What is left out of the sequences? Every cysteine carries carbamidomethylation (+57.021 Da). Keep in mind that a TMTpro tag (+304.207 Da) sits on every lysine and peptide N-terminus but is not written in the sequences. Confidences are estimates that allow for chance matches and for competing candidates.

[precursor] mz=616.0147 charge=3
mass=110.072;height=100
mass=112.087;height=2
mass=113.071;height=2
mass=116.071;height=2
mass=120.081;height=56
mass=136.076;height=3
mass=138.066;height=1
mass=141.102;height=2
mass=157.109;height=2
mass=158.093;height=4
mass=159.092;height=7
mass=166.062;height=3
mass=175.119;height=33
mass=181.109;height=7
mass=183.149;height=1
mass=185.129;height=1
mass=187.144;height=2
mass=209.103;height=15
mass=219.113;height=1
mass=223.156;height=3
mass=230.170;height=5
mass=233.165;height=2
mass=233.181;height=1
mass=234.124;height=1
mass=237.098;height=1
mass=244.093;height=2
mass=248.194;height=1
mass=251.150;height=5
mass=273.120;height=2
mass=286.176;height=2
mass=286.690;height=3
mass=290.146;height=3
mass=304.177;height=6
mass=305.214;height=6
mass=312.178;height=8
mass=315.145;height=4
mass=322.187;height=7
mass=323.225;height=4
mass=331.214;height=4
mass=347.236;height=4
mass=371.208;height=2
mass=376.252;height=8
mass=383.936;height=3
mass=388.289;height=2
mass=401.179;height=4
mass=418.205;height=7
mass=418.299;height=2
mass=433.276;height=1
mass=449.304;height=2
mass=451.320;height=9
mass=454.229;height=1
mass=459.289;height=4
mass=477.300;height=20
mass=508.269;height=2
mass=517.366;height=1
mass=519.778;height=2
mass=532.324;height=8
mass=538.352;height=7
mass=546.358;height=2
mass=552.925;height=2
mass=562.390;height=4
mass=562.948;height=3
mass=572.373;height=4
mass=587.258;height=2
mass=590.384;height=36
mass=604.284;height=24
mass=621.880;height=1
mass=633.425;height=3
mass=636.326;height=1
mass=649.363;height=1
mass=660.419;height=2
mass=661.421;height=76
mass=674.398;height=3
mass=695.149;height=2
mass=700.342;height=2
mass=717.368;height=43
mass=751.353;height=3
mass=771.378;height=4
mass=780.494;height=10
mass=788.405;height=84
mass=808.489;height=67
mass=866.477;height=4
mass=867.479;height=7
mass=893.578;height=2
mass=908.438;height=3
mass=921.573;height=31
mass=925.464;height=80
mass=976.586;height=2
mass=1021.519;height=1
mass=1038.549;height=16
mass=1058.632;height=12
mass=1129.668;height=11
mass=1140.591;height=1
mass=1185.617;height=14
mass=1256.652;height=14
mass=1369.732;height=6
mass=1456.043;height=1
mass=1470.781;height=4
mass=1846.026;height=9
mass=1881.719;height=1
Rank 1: ATIAFLHALWQDR
Reliability: 99%
Could also be: none
Molecular formula: C80[13C]7H133N21[15N]2O21 | Precursor error: +0.0 ppm | Bonds covered: 12 of 12 | From protein: Nucleoporin NUP188 (NUP188, A0A9F5IJ03) | Residues: 1246-1258 | Species: Python bivittatus | Neutral mass: 1845.022 Da
Peak identities: 175.119 y1 +R, 290.146 y2 +D, 418.205 y3 +Q, 604.284 y4 +W, 717.368 y5 +L, 788.405 y6 +A, 925.464 y7 +H, 1038.549 y8 +L, 519.778 y8++, 1185.617 y9 +F, 1256.652 y10 +A, 1369.732 y11 +I, 1470.781 y12 +T, 376.252 b1 +A, 477.300 b2 +T, 590.384 b3 +I, 661.421 b4 +A, 808.489 b5 +F, 921.573 b6 +L, 1058.632 b7 +H, 1129.668 b8 +A, 621.880 b9++ +L, 157.109 y1-H2O, 158.093 y1-NH3, 273.120 y2-NH3, 401.179 y3-NH3, 587.258 y4-NH3, 700.342 y5-NH3, 771.378 y6-NH3, 908.438 y7-NH3, 454.229 y7-H2O++, 1021.519 y8-NH3, 459.289 b2-H2O, 572.373 b3-H2O, 449.304 a2, 562.390 a3, 633.425 a4, 780.494 a5, 893.578 a6, 1846.026 prec, 181.109 HA-CO internal, 185.129 IA internal, 209.103 HA internal, 219.113 AF internal, 223.156 LH-CO internal, 244.093 QD internal, 251.150 LH internal, 286.176 TIA internal, 315.145 WQ internal, 322.187 LHA internal, 371.208 ALW internal, 508.269 HALW internal, 110.072 imm H, 112.087 imm R-NH3, 120.081 imm F, 159.092 imm W, 305.214 tag ion

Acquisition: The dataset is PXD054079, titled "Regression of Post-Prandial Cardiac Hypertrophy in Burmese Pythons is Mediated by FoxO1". The sample was obtained from Python bivittatus. Sample details: material: heart ventricle tissue; mixed: pooled feeding timepoints (TMT multiplex). Proteins were subjected to digestion with trypsin. These spectra were measured on Q Exactive HF-X. Note that fragments of known charge are reported as if singly charged.